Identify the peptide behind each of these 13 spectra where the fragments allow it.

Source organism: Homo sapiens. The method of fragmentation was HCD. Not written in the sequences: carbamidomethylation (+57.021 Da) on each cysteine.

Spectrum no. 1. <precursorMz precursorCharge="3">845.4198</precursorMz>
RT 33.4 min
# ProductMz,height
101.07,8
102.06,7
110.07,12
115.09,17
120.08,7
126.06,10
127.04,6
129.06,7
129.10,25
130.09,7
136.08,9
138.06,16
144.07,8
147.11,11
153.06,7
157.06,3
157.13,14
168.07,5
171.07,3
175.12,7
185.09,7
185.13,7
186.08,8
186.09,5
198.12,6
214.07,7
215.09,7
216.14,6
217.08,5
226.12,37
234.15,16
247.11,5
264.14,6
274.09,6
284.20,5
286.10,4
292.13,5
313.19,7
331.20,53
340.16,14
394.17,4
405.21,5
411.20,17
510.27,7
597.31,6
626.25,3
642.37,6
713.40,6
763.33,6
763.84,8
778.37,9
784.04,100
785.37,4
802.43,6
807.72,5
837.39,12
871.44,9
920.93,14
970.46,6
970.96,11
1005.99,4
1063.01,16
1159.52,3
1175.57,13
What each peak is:
y1: 147.11
y2: 234.15
y3: 331.20
y7: 802.43
y16++: 920.93
y17++: 970.46
y18++: 1005.99
y19++: 1063.01
y21++: 1175.57
y21+++: 784.04
y22+++: 807.72
b2: 185.13
y1-H2O: 129.10
y1-NH3: 130.09
y2-H2O: 216.14
y3-H2O: 313.19
a2: 157.13
int PQN: 340.16
int APQN: 411.20
int PQNAV: 510.27
imm(Q): 101.07
imm(E): 102.06
imm(F): 120.08
y17++ M+1: 970.96
Hits:
- LAPQNAVSSEETN[+0.9840]DFKQETLPSK (85%)
- LAPQNAVSSEETNDFKQ[+0.9840]ETLPSK (5%)
The doubt is over which residue is modified.
From protein: Osteopontin (SPP1, P10451)
Precursor neutral mass: 2533.238 Da

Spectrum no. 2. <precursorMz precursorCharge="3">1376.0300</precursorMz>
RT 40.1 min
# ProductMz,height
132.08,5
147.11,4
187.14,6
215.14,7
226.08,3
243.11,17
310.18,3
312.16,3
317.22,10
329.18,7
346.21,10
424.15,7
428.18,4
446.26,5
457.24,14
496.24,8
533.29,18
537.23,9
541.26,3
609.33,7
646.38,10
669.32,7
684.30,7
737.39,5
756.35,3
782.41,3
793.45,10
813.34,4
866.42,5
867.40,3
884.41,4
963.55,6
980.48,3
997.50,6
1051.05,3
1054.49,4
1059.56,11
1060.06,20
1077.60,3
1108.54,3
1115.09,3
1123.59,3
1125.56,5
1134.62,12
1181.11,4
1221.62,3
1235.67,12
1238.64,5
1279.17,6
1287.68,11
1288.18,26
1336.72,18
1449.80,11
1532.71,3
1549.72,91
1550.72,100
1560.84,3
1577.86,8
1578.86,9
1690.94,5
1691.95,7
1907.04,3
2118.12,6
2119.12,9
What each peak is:
y1: 147.11
y3: 317.22
y4: 446.26
y5: 533.29
y6: 646.38
y7: 793.45
y9: 963.55
y10: 1077.60
y11: 1134.62
y12: 1235.67
y13: 1336.72
y14: 1449.80
y15: 1577.86
y16: 1690.94
y20: 2118.12
y20++: 1059.56
y21++: 1123.59
y22++: 1181.11
y24++: 1288.18
y12-H2O++: 609.33
y15-NH3: 1560.84
y20-NH3++: 1051.05
y21-NH3++: 1115.09
y24-H2O++: 1279.17
int SQL: 329.18
int QPDS: 428.18
int SQLQ: 457.24
int PDSQL: 541.26
int PDSQLQ: 669.32
y20++ M+1: 1060.06
y15 M+1: 1578.86
y16 M+1: 1691.95
y20 M+1: 2119.12
Hits:
- EAQIHEGFQELLRTLN[+0.9840]QPDSQLQLTTGNGLFLSEGLK (25%)
- EAQ[+0.9840]IHEGFQELLRTLNQPDSQLQLTTGNGLFLSEGLK (20%)
- EAQIHEGFQELLRTLNQPDSQLQLTTGNGLFLSEGLK picked at isotope +1 (20%)
- EAQIHEGFQ[+0.9840]ELLRTLNQPDSQLQLTTGNGLFLSEGLK (15%)
Precursor neutral mass: 4125.068 Da

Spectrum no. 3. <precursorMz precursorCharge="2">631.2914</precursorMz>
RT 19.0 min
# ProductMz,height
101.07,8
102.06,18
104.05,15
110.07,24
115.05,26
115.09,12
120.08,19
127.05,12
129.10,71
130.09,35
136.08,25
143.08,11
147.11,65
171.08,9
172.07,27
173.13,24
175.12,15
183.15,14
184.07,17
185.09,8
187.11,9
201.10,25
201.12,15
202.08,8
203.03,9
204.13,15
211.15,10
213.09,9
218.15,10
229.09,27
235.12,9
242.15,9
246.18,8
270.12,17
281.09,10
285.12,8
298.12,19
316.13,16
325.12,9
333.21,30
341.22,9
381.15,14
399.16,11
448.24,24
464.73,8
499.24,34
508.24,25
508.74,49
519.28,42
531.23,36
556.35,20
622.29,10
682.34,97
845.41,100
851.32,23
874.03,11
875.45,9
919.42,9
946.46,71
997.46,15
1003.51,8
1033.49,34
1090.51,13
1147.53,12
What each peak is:
y1: 147.11
y2: 246.18
y3: 333.21
y4: 448.24
y5: 519.28
y6: 682.34
y7: 845.41
y8: 946.46
y9: 1033.49
y10: 1090.51
y11: 1147.53
b2: 172.07
b3: 229.09
b4: 316.13
y1-H2O: 129.10
y1-NH3: 130.09
y8-H2O++: 464.73
y9-H2O++: 508.24
b4-H2O: 298.12
b5-H2O: 399.16
a3: 201.10
p-H2O++: 622.29
int GG: 115.05
int GGS-H2O: 184.07
int SV: 187.11
int GGS: 202.08
imm(Y): 136.08
Hits:
- NGGSTYYADSVK (99%)
Precursor neutral mass: 1260.568 Da

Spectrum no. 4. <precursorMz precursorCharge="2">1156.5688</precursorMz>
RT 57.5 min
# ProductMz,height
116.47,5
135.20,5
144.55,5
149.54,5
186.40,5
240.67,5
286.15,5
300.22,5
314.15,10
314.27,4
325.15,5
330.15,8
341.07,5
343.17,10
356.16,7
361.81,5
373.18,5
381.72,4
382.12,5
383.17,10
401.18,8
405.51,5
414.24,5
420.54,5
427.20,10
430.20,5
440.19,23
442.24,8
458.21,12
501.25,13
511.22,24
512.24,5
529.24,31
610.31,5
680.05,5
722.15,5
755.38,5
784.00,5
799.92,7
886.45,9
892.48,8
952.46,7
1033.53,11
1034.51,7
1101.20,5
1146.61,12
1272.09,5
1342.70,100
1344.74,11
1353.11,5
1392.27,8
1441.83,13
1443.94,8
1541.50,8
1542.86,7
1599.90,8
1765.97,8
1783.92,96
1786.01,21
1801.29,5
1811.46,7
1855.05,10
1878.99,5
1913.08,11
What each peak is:
y7: 886.45
y9: 1146.61
y11: 1342.70
y13: 1542.86
y16: 1783.92
y16++: 892.48
b5: 330.15
b6: 401.18
b7: 458.21
b8: 529.24
y16-H2O: 1765.97
b6-H2O: 383.17
b7-H2O: 440.19
b8-H2O: 511.22
b13-H2O: 952.46
a8: 501.25
int PSGT: 343.17
Hits:
- SGAGGAGAPSGTVPVLFCFSVFAR (60%)
Precursor neutral mass: 2311.123 Da

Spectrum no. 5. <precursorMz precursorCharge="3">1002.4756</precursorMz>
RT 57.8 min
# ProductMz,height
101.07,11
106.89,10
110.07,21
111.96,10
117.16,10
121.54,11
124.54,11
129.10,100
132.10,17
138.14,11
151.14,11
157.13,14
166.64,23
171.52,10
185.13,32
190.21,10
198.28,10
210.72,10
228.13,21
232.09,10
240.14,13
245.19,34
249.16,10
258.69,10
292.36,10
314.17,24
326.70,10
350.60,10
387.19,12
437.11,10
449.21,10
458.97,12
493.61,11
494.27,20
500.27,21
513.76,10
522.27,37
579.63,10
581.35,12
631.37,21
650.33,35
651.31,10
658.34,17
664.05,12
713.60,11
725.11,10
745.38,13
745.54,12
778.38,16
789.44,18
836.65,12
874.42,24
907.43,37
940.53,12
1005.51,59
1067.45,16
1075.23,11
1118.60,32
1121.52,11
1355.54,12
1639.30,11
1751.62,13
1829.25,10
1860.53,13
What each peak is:
y1: 132.10
y2: 245.19
y5: 631.37
y7: 789.44
y9: 1005.51
y10: 1118.60
b2: 185.13
b3: 314.17
b5: 522.27
b6: 650.33
b7: 778.38
b8: 907.43
b9: 1067.45
b11: 1355.54
a2: 157.13
a5: 494.27
int KEE: 387.19
int KEEL: 500.27
imm(Q): 101.07
imm(H): 110.07
Hits:
- LAEAHQQECCQKFEQLSESAKEELI (99%)
From protein: Sorting nexin-5 (SNX5, Q9Y5X3)
Precursor neutral mass: 3004.405 Da

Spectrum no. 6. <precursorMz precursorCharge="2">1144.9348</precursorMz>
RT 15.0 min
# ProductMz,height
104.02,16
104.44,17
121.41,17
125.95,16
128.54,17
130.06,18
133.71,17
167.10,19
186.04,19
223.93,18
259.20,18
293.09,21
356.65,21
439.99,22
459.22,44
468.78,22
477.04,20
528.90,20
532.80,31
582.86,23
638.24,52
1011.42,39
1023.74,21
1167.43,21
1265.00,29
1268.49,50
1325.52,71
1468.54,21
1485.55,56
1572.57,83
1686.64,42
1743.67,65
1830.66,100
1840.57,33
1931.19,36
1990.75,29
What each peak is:
y2: 293.09
y5: 638.24
y9: 1011.42
y11: 1268.49
y12: 1325.52
y13: 1485.55
y14: 1572.57
y15: 1686.64
y16: 1743.67
y17: 1830.66
b5: 459.22
y13-NH3: 1468.54
Hits:
- ATTNASGNSCGPCGTSQKGCCN (90%)
From protein: Keratin, type I cuticular Ha4 (KRT34, O76011)
Precursor neutral mass: 2287.855 Da

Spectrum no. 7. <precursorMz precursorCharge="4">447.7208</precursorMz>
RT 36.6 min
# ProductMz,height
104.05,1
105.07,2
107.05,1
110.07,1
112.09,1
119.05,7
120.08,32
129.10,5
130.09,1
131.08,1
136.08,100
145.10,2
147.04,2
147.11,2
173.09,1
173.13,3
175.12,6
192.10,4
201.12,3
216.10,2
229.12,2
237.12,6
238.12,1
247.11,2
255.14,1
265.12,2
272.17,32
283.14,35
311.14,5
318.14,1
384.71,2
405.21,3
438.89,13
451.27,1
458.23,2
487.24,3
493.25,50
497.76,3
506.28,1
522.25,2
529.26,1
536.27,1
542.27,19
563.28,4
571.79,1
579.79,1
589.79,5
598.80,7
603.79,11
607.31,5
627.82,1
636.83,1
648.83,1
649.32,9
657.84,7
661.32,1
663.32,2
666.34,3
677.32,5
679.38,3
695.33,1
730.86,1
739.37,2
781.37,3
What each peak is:
y1: 175.12
y2: 272.17
y4: 458.23
y7++: 384.71
y9++: 506.28
y10++: 571.79
y11++: 607.31
y11+++: 405.21
y12++: 657.84
y12+++: 438.89
y13++: 739.37
y13+++: 493.25
y14+++: 542.27
b2: 311.14
y2-NH3: 255.14
y9-NH3++: 497.76
y10-NH3++: 563.28
y11-NH3++: 598.80
y12-H2O++: 648.83
y12-NH3++: 649.32
y13-NH3++: 730.86
a2: 283.14
int TA-CO: 145.10
int TA: 173.09
int YT-CO: 237.12
int YT-H2O: 247.11
int YT: 265.12
imm(M): 104.05
imm(R-NH3): 112.09
imm(F): 120.08
imm(Y): 136.08
Hits:
- YFYTAMSRPGRGEPR (99%)
Precursor neutral mass: 1786.854 Da

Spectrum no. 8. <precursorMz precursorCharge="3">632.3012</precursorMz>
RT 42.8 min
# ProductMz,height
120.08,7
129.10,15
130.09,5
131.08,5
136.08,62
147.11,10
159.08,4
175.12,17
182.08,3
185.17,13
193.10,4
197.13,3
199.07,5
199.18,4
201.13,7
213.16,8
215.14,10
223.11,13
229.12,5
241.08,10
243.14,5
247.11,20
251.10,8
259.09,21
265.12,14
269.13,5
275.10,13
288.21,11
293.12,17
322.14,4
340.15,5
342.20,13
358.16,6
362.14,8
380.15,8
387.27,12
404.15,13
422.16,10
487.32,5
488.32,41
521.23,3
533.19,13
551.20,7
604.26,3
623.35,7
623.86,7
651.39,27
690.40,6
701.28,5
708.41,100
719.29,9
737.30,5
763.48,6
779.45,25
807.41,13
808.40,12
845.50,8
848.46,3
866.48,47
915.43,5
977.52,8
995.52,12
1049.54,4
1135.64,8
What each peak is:
y1: 175.12
y2: 288.21
y3: 387.27
y4: 488.32
y5: 651.39
y6: 708.41
y7: 779.45
y8: 866.48
y9: 995.52
b2: 293.12
b3: 422.16
b4: 551.20
b6: 737.30
y6-H2O: 690.40
y8-H2O: 848.46
y9-H2O: 977.52
b2-H2O: 275.10
b3-H2O: 404.15
b4-H2O: 533.19
b6-H2O: 719.29
a2: 265.12
int SA-CO: 131.08
int SA: 159.08
int VL-CO: 185.17
int TV: 201.13
int VL: 213.16
int SY-CO: 223.11
int EV: 229.12
int EE-H2O: 241.08
int SY: 251.10
int EE: 259.09
int GYT: 322.14
int EEV-H2O: 340.15
int EEV: 358.16
int SYE-H2O: 362.14
int SYE: 380.15
int YEEV: 521.23
imm(Y): 136.08
Hits:
- EYEEVSYESAGYTVLR (99%)
From protein: N-formyl peptide receptor 2 (FPR2, P25090)
Precursor neutral mass: 1893.882 Da

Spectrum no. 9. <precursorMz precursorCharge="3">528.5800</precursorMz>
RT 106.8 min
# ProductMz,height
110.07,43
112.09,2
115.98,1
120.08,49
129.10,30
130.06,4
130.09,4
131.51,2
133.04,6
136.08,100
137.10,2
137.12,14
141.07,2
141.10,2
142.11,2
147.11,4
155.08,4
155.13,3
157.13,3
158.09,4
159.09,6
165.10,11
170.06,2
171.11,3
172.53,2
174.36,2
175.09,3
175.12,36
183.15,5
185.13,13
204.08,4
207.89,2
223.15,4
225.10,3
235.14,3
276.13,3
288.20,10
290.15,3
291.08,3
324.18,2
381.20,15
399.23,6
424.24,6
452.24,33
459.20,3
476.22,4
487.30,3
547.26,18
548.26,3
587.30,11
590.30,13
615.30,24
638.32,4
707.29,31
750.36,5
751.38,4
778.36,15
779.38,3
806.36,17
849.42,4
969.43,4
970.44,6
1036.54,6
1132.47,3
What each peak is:
y1: 175.12
y2: 290.15
y3: 476.22
y4: 547.26
y5: 707.29
y6: 806.36
y7: 969.43
b3: 381.20
b4: 452.24
b5: 615.30
b6: 778.36
y1-NH3: 158.09
y3-NH3: 459.20
a4: 424.24
a5: 587.30
int SH: 225.10
imm(H): 110.07
imm(R-NH3): 112.09
imm(C(cam)): 133.04
imm(Y): 136.08
imm(W): 159.09
Hits:
- RSHAYYVCAWDR (99%)
From protein: Myeloid-associated differentiation marker (MYADM, Q96S97)
Precursor neutral mass: 1582.718 Da

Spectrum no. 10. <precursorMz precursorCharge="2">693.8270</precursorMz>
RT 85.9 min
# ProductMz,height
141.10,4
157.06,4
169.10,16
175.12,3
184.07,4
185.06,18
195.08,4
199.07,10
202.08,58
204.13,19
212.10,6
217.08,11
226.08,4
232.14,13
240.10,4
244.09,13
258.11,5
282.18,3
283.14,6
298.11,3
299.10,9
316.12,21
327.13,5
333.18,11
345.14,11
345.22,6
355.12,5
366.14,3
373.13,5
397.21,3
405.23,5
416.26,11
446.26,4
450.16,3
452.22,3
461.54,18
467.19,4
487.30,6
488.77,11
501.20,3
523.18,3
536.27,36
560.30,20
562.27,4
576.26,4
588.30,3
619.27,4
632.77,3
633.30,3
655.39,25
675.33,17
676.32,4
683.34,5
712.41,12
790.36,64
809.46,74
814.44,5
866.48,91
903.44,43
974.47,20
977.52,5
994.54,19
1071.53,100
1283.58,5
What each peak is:
y2: 204.13
y3: 333.18
y4: 446.26
y5: 560.30
y6: 675.33
y7: 790.36
y8: 903.44
y8++: 452.22
y9: 974.47
y10: 1071.53
y10++: 536.27
b2: 202.08
b3: 316.12
b2-H2O: 184.07
b2-NH3: 185.06
b3-H2O: 298.11
b3-NH3: 299.10
b5-NH3: 467.19
int PA-CO: 141.10
int PA: 169.10
int NP: 212.10
int PAL: 282.18
int NPA: 283.14
int PALN[+0.9840]: 397.21
Hits:
- NSNPALN[+0.9840]DNLEKG (99%)
From protein: Chloride intracellular channel protein 1 (CLIC1, O00299)
Precursor neutral mass: 1385.639 Da

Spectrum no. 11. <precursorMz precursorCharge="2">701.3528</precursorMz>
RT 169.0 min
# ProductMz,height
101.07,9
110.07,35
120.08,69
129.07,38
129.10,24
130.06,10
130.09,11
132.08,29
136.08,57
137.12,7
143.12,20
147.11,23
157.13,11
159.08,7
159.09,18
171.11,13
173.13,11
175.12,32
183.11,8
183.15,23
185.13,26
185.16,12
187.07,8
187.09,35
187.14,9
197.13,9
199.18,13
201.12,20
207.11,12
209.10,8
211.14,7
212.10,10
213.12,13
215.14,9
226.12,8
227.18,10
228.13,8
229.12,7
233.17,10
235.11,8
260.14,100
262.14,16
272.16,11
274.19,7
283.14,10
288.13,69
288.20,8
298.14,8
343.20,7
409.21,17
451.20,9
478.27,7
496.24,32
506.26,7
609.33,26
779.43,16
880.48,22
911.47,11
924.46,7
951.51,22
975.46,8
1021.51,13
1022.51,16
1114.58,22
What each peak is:
y1: 147.11
y2: 262.14
y3: 409.21
y4: 496.24
y5: 609.33
y7: 779.43
y8: 880.48
y9: 951.51
y10: 1114.58
b2: 288.13
b3: 451.20
y1-H2O: 129.10
y1-NH3: 130.09
a2: 260.14
int GI-CO: 143.12
int TG: 159.08
int GI: 171.11
int LS-CO: 173.13
int LS-H2O: 183.11
int IL-CO: 199.18
int LS: 201.12
int YA-CO: 207.11
int IL: 227.18
int YA: 235.11
int TGI: 272.16
int ATGI: 343.20
imm(F): 120.08
imm(Y): 136.08
imm(W): 159.09
Hits:
- TWYATGILSFDK (99%)
From protein: Haptoglobin (HP, P00738)
Precursor neutral mass: 1400.691 Da

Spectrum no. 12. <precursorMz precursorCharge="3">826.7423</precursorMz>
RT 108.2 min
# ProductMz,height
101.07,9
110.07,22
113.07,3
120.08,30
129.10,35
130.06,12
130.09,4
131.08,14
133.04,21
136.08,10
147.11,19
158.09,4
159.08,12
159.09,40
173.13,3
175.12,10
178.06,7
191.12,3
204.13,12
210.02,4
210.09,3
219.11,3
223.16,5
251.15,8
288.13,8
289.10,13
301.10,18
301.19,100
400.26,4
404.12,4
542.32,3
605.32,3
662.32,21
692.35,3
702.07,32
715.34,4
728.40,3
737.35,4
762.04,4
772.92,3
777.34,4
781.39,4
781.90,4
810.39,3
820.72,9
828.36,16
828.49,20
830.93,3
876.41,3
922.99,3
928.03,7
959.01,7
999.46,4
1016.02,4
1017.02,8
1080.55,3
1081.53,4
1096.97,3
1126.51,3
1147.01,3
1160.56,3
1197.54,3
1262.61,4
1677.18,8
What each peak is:
y1: 147.11
y2: 204.13
y3: 301.19
y4: 400.26
y6: 542.32
y7: 728.40
y16++: 830.93
y18++: 922.99
y20++: 1016.02
b2: 159.08
y1-H2O: 129.10
y1-NH3: 130.09
b3-H2O: 301.10
a2: 131.08
p-NH3+++: 820.72
int CQD: 404.12
imm(Q): 101.07
imm(C(cam)): 133.04
imm(Y): 136.08
imm(W): 159.09
Hits:
- GTCQDAAIVGYKDSPSVWAAVPGK picked at isotope +1 (70%)
- GTCQ[+0.9840]DAAIVGYKDSPSVWAAVPGK (20%)
A deamidated peptide is hard to tell from a heavier isotope of the unmodified one.
From protein: Profilin-1 (PFN1, P07737)
Precursor neutral mass: 2477.205 Da (M+1 peak)

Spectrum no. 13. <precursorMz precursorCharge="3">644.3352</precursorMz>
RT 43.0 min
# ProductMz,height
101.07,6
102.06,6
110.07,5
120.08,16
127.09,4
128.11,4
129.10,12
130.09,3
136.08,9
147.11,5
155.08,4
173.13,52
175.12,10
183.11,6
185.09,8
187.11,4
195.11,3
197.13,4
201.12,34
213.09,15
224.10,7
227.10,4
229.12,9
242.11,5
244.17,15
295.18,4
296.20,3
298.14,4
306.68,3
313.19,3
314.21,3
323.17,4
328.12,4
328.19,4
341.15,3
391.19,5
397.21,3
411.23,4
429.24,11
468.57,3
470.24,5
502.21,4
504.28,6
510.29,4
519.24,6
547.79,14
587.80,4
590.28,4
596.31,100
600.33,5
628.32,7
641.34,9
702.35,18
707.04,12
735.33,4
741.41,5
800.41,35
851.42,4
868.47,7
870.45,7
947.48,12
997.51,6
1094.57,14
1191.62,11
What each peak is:
y1: 175.12
y3: 391.19
y4: 504.28
y5: 641.34
y7: 868.47
y8: 997.51
y9: 1094.57
y9++: 547.79
y10: 1191.62
y10++: 596.31
y12++: 702.35
b2: 201.12
b3: 314.21
b4: 429.24
y10-NH3++: 587.80
b2-H2O: 183.11
b3-H2O: 296.20
b4-H2O: 411.23
b5-H2O: 510.29
a2: 173.13
int PD-CO: 185.09
int PP: 195.11
int VP: 197.13
int PD: 213.09
int PE: 227.10
int LD: 229.12
int VLD: 328.19
int PEN: 341.15
imm(E): 102.06
imm(H): 110.07
Hits:
- TVLDVPDPPENLHLSER (99%)
From protein: Neural cell adhesion molecule L1-like protein (CHL1, O00533)
Precursor neutral mass: 1929.984 Da